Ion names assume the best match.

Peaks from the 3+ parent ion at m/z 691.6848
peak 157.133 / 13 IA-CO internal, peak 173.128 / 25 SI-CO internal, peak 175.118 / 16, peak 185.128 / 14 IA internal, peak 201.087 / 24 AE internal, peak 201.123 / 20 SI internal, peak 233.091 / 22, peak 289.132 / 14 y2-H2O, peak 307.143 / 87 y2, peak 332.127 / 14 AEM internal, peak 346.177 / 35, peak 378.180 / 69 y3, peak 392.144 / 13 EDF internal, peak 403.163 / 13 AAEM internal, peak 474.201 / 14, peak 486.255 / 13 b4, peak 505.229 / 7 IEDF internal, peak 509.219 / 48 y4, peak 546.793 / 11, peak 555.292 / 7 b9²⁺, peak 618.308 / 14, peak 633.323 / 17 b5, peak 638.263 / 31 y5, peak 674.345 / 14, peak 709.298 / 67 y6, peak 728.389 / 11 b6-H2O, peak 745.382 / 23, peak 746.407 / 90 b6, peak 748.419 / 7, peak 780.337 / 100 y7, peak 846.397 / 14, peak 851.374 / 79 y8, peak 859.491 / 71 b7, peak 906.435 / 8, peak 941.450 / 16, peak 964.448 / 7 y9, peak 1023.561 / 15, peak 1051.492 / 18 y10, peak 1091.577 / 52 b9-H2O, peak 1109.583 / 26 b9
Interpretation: KIEDFILYSIAAAEMAC(cam)K - almost certain
PTMs: carbamidomethylation on C17
Calculated monoisotopic mass: 2072.0322 Da
Cleavages seen: 13 of 17
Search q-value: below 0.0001
Protein match: 3-oxoacyl-[acyl-carrier-protein] synthase 2 (fabF, Q5LR60)
Position in protein: 77-94
Species: Ruegeria pomeroyi

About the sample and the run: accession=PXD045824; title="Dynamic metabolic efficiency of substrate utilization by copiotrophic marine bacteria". Organisms in this study: Alteromonas macleodii and Ruegeria pomeroyi DSS-3. Conditions of this sample: strain: DSS-3; material: cells; medium: acetate. The proteins had been digested by trypsin. Instrument = Orbitrap Fusion.